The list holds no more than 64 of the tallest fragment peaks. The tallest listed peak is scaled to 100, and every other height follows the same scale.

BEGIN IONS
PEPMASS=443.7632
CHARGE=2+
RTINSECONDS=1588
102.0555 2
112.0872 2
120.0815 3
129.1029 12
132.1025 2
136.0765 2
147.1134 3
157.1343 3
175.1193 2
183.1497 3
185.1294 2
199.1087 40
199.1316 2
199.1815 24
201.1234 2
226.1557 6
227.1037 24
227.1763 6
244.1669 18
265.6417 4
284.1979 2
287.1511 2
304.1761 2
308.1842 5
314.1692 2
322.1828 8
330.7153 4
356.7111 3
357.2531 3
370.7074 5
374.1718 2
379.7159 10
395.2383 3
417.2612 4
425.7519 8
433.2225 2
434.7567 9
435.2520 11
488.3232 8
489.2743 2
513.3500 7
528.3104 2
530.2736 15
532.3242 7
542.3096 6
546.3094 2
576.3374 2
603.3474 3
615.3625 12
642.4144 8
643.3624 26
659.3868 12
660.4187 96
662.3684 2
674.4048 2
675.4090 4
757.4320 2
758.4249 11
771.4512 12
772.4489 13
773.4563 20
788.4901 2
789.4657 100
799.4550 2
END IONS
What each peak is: 147.1134: y1 +K | 244.1669: y2 +P | 357.2531: y3 +L | 513.3500: y4 +R | 660.4187: y5 +F | 330.7153: y5^2+ | 789.4657: y6 +E | 395.2383: y6^2+ | 227.1037: b2 +PE | 374.1718: b3 +F | 530.2736: b4 +R | 265.6417: b4^2+ | 643.3624: b5 +L | 322.1828: b5^2+ | 370.7074: b6^2+ +P | 129.1029: y1-18 | 226.1557: y2-18 | 771.4512: y6-18 | 772.4489: y6-17 | 199.1087: a2 | 615.3625: a5 | 434.7567: prec-18^2+ | 435.2520: prec-17^2+ | 304.1761: FR internal | 417.2612: FRL internal | 433.2225: EFR internal | 546.3094: EFRL internal | 102.0555: imm(E) | 112.0872: imm(R-17) | 120.0815: imm(F)
Top candidate: PEFRLPK
Confidence: confident
Modifications: none | Calculated monoisotopic mass: 885.5072 Da | Precursor error: +5.2 ppm | Share of listed intensity explained: 72% | Cleavages seen: 6 of 6 | Neutral mass: 885.512 Da | Specificity: one end was not made by the enzyme | Residues whose order the peaks leave open: none

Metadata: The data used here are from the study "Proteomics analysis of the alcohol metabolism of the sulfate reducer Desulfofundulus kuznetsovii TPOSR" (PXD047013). Taxonomy: Desulfofundulus sp. TPOSR. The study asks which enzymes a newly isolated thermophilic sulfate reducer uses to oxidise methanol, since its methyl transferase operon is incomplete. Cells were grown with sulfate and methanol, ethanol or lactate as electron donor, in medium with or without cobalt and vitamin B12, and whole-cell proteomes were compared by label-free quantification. The sample: strain: TPOSR (DSM 110707); genome: GCF_011393055.1; material: cells; treatment: methanol (20 mM) as electron donor; time: mid-exponential phase. Cleavage enzyme: trypsin. Tandem mass spectra were obtained on Orbitrap Exploris 480 by means of HCD fragmentation.